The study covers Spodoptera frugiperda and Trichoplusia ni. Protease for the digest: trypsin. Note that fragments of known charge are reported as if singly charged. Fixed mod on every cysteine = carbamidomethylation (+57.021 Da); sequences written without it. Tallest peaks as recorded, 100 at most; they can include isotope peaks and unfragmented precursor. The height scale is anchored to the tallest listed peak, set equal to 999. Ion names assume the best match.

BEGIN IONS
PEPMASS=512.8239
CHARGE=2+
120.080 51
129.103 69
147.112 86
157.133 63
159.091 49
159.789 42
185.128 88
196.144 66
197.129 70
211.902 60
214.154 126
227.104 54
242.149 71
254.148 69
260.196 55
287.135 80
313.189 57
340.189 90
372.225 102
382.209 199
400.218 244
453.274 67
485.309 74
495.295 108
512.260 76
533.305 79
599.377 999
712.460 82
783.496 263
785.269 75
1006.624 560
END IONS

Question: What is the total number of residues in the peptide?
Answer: The peptide is 9 residues long.

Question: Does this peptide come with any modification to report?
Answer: No, none to report.

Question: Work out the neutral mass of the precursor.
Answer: 1023.633 Da, i.e. (m/z − 1.00728) × 2.

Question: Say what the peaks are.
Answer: 129.103: y1-H2O | 147.112: y1 | 157.133: int LA-CO | 185.128: int LA | 214.154: a2 | 227.104: int PE | 242.149: b2 | 260.196: y2 | 313.189: b3 | 599.377: y5 | 712.460: y6 | 783.496: y7

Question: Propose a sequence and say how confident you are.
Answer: QLAIPEIIK (prob. 99%)

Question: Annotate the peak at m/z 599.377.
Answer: The ion y5 gives the peak at m/z 599.377; it corresponds to the last 5 residues (PEIIK), charge 1+.

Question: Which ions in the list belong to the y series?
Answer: y1, y2, y5, y6 and y7.

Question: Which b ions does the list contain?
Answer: b2 and b3.